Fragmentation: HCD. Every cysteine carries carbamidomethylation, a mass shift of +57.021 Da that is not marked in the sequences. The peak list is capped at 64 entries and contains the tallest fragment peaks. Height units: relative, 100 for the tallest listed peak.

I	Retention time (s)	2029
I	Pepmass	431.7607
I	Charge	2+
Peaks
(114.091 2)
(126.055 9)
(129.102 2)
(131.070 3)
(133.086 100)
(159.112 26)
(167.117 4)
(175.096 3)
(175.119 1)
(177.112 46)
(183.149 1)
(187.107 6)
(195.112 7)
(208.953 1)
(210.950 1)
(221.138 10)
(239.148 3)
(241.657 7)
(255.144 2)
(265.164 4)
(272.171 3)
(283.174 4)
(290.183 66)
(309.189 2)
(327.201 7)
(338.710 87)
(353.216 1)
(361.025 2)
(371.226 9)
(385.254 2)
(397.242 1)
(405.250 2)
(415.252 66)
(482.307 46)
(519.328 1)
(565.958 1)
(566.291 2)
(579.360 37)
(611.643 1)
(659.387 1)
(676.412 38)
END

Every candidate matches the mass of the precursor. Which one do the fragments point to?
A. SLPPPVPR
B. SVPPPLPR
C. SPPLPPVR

SVPPPLPR, labeled B. Matched b and y ions stand at 3 for A, 10 for B and 1 for C.

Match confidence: 99%
Annotated peaks: 159.112 (a2); 167.117 (int. PP-CO); 175.119 (y1); 187.107 (b2); 195.112 (int. PP); 241.657 (y4^2); 255.144 (y2-NH3); 272.171 (y2); 290.183 (y5^2); 338.710 (y6^2); 385.254 (y3); 405.250 (int. PPPL); 482.307 (y4); 579.360 (y5); 659.387 (y6-NH3); 676.412 (y6)